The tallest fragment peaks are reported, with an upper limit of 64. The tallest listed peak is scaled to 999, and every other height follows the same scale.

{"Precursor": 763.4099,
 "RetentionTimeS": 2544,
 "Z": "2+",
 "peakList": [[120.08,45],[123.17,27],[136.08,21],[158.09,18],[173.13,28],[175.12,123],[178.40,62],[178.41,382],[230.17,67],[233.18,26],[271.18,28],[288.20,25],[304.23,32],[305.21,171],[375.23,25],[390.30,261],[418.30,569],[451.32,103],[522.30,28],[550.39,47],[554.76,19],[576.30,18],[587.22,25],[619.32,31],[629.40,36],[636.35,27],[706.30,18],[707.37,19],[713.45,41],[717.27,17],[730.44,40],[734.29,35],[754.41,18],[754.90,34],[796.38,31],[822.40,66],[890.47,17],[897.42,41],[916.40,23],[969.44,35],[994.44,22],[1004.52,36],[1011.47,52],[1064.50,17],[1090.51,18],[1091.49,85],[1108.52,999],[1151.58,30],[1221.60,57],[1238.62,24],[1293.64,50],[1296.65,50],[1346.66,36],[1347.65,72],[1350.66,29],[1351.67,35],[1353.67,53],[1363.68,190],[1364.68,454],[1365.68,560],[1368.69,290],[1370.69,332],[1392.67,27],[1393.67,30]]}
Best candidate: (tmtpro)-LPNTC(cam)NFSIR
Conf.: secure, 99%
Formula: C60[13C]7H109N17[15N]2O19S
Mass error: +0.6 ppm
Backbone bonds with an ion: 9 of 9
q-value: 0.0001
Source protein: Selenocysteine lyase (SCLY, Q96I15)
Species: Homo sapiens
Precursor neutral mass: 1524.805 Da
Residues whose order the peaks leave open: none
Peak identities:
  120.08 F immonium
  158.09 y1-17
  175.12 y1
  271.18 y2-17
  288.20 y2
  305.21 cleaved tag
  375.23 y3
  390.30 a1
  418.30 b1
  522.30 y4
  554.76 y9^2
  587.22 internal-PNTC(cam)N
  619.32 y5-17
  629.40 b3
  636.35 y5
  730.44 b4
  734.29 internal-PNTC(cam)NF
  754.41 parent-18^2
  754.90 parent-17^2
  796.38 y6
  890.47 b5
  897.42 y7
  994.44 y8-17
  1004.52 b6
  1011.47 y8
  1090.51 y9-18
  1091.49 y9-17
  1108.52 y9
  1151.58 b7
  1238.62 b8
Looks chimeric with: (tmtpro)-IC(cam)EDM(ox)FDSQEYVK(tmtpro) (3+), giving y1 451.32, y2 550.39, b3 707.37, y3 713.45, b4 822.40, b5 969.44

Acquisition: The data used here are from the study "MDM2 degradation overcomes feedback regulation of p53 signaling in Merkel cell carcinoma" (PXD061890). Sample source (organism): Homo sapiens. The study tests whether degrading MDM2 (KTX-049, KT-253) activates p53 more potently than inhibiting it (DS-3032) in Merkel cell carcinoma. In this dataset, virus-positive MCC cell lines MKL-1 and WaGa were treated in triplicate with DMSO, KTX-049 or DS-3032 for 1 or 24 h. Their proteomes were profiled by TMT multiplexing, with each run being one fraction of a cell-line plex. Digested with trypsin. MS/MS on Orbitrap Fusion Lumos, fragmentation by HCD.